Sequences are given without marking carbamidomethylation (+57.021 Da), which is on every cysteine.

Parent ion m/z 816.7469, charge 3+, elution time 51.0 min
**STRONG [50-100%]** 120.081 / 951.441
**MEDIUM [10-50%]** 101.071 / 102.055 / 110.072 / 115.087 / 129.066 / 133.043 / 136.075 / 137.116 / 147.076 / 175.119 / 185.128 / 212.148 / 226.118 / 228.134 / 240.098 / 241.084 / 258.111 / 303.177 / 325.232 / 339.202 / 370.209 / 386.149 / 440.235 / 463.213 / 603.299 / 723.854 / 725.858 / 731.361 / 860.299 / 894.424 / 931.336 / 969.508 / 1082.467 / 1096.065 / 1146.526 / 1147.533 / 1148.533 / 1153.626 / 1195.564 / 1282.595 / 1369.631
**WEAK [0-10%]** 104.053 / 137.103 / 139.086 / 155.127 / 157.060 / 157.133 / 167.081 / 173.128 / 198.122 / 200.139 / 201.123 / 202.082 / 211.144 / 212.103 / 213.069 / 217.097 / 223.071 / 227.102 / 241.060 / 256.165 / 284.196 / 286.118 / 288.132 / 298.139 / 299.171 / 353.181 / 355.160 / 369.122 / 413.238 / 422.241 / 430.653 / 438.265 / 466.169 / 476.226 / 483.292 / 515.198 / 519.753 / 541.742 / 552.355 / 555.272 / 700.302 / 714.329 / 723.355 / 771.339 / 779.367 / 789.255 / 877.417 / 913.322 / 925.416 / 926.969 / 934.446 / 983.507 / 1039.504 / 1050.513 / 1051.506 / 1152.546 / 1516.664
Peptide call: EQPQLTSTCHIAISNSENLLGK[Label:13C(6)15N(2)]
Confidence: probable
Mods: a heavy SILAC label on K22
Elemental formula: C96[13C]6H170N28[15N]2O37S
Calculated mass: 2447.2206 Da
Share of listed intensity explained: 21%
Bonds covered: 10 of 21
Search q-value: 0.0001
Protein's organism: Homo sapiens
Measured neutral mass: 2447.219 Da
Explained peaks:
155.127,y1
212.148,y2
325.232,y3
552.355,y5
969.508,y9
1153.626,y11
926.969,y17²⁺
983.507,y18²⁺
1096.065,y20²⁺
258.111,b2
355.160,b3
137.116,y1-H2O
240.098,b2-H2O
241.084,b2-NH3
731.361,b13-H2O²⁺
102.055,a1
101.071,imm Q
110.072,imm H
133.043,imm C(cam)

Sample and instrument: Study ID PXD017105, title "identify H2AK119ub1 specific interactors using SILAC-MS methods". The sample derives from Homo sapiens. Conditions of this sample: strain: HEK293T; material: nuclear extract pull-down; extract: mononucleosome pull-down, in-gel digest; bait: H2AK119ub1 mononucleosome and unmodified H2A mononucleosome mixed. Proteolysis was carried out with trypsin. Tandem mass spectra were obtained on Q Exactive by means of HCD fragmentation.